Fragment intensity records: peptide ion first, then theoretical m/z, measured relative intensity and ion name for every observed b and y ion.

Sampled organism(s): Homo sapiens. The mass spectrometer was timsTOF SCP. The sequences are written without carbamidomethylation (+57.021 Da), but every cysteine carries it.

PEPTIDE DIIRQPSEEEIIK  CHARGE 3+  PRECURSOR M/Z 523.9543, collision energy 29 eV
260.197/61 y2
373.281/44 y3
472.750/88 y8++
498.303/33 b4
502.324/37 y4
614.830/66 y10++
626.362/46 b5
631.366/25 y5
671.372/100 y11++
712.375/29 b12++
760.409/47 y6
810.447/43 b7
847.441/39 y7
944.494/47 y8
1197.575/6 b10

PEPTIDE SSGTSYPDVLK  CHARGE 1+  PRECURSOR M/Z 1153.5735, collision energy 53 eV
359.265/79 y3
420.173/40 b5
571.345/100 y5
583.236/64 b6
680.289/58 b7
734.408/39 y6
795.316/42 b8
821.440/37 y7
894.384/46 b9
922.488/69 y8
979.509/62 y9
1007.468/73 b10

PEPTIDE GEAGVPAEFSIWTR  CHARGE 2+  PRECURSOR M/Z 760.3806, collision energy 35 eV
258.108/65 b3
315.130/95 b4
414.198/91 b5
462.246/100 y3
511.251/52 b6
582.288/74 b7
662.362/90 y5
809.430/68 y6
945.431/72 b10
1009.510/52 y8
1106.563/55 y9

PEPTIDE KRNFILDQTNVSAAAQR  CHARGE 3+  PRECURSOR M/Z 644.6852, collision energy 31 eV
330.203/4 b5++
351.698/52 y7++
374.215/44 y3
444.259/63 b7++
445.252/31 y4
508.288/51 b8++
516.289/67 y5
523.273/42 y10++
558.812/42 b9++
603.321/100 y6
659.399/46 b5
665.367/54 b11++
702.389/38 y7
708.883/13 b12++
772.483/21 b6
816.432/36 y8
887.510/15 b7
917.480/26 y9
1045.538/32 y10
1116.616/25 b9
1160.565/36 y11

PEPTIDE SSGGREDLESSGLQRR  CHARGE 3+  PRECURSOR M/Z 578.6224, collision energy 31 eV
315.196/42 y5++
358.712/57 y6++
402.228/83 y7++
445.215/40 b5
466.209/71 b9++
509.725/33 b10++
523.291/90 y9++
574.258/100 b6
580.805/66 y10++
581.752/18 b12++
629.384/42 y5
645.326/77 y11++
689.285/77 b7
716.416/63 y6
780.374/26 b15++
780.398/67 y14++
802.369/84 b8
803.448/41 y7
931.412/40 b9
932.491/20 y8
1162.497/56 b12

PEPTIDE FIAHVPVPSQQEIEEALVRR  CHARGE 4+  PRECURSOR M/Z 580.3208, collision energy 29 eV
332.197/47 b3
431.253/100 b8++
436.751/56 y7++
469.256/72 b4
557.814/83 y9++
568.324/77 b5
602.827/84 b11++
621.844/78 y10++
665.377/50 b6
685.873/85 y11++
729.389/57 y12++
764.445/36 b7
777.915/63 y13++
875.976/48 y15++
925.510/62 y16++
948.530/63 b9

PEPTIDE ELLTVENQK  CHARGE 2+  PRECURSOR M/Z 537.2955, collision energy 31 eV
243.134/60 b2
389.214/79 y3
457.266/32 b4
518.257/16 y4
617.325/58 y5
718.373/100 y6
831.457/54 y7
944.541/50 y8